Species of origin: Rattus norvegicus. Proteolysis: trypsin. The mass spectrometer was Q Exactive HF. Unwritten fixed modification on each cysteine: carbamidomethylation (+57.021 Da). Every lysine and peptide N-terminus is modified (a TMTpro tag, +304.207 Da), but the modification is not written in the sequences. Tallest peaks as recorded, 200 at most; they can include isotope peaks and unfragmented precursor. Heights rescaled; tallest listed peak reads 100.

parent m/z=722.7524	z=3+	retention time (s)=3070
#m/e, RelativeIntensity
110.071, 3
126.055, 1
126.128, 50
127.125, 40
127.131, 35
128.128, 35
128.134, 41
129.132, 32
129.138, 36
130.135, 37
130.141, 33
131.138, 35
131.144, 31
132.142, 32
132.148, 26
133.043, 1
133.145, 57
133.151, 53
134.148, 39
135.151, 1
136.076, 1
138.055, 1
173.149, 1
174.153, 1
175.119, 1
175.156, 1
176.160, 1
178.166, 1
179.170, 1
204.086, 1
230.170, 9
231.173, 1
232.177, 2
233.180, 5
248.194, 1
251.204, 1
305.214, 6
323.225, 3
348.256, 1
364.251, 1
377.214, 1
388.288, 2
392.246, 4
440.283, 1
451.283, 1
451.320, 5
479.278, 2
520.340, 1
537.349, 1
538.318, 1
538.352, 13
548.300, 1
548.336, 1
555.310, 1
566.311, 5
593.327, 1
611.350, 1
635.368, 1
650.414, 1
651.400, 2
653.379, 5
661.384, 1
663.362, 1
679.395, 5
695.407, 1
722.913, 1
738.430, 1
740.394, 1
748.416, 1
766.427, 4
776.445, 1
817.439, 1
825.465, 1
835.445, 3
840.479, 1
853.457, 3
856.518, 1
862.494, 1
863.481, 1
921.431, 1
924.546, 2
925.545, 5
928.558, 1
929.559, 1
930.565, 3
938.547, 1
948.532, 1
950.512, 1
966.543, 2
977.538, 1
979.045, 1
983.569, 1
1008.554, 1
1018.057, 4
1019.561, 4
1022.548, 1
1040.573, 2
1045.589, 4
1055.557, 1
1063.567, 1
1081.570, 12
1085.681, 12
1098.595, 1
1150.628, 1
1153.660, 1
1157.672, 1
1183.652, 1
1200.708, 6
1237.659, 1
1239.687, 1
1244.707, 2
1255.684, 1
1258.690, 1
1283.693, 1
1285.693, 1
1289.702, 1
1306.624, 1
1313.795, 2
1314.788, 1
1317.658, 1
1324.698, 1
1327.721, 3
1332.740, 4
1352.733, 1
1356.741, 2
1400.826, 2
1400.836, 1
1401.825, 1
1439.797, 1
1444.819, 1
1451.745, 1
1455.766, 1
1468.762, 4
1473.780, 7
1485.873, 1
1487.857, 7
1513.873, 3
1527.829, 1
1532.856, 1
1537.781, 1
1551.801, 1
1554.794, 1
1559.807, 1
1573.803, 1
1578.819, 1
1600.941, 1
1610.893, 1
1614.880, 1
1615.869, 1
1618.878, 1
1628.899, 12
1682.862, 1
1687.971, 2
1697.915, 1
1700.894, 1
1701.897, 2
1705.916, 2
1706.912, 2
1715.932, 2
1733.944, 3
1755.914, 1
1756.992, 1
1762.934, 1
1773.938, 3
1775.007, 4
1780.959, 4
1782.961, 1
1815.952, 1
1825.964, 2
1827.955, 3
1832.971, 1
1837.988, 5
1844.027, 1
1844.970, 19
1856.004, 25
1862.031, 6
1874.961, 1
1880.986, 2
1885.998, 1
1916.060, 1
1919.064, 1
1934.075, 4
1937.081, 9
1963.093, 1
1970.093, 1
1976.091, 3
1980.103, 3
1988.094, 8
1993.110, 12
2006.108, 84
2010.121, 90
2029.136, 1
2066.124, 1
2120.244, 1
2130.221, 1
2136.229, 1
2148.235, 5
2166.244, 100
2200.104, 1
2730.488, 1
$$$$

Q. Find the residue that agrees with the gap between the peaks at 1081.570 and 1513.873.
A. The gap is 432.303, which matches lysine (K) with a TMTpro tag, residue mass 432.302.

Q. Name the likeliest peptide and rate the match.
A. {"SSSISSIDKDSK": "99%"}

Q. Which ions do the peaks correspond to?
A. 451.320 y1 | 538.352 y2 | 653.379 y3 | 1085.681 y4 | 1200.708 y5 | 1313.795 y6 | 1400.826 y7 | 1487.857 y8 | 1600.941 y9 | 1687.971 y10 | 1775.007 y11 | 392.246 b1 | 479.278 b2 | 566.311 b3 | 679.395 b4 | 766.427 b5 | 853.457 b6 | 966.543 b7 | 1081.570 b8 | 1513.873 b9 | 1628.899 b10 | 1715.932 b11 | 520.340 y2-H2O | 635.368 y3-H2O | 1756.992 y11-H2O | 548.300 b3-H2O | 661.384 b4-H2O | 748.416 b5-H2O | 835.445 b6-H2O | 948.532 b7-H2O | 1063.567 b8-H2O | 1610.893 b10-H2O | 1697.915 b11-H2O | 364.251 a1 | 451.283 a2 | 538.318 a3 | 651.400 a4 | 738.430 a5 | 825.465 a6 | 938.547 a7 | 1485.873 a9 | 2166.244 p | 305.214 whole tag | 126.128 reporter | 127.125 reporter | 127.131 reporter | 128.128 reporter | 128.134 reporter | 129.132 reporter | 129.138 reporter | 130.135 reporter | 130.141 reporter | 131.138 reporter | 131.144 reporter | 132.142 reporter | 132.148 reporter | 133.145 reporter | 133.151 reporter | 134.148 reporter | 135.151 reporter | 1314.788 y6 isotope | 1401.825 y7 isotope

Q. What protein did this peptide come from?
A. Syntaxin binding protein 5L (Stxbp5l, D3ZU84), residues 817 to 828.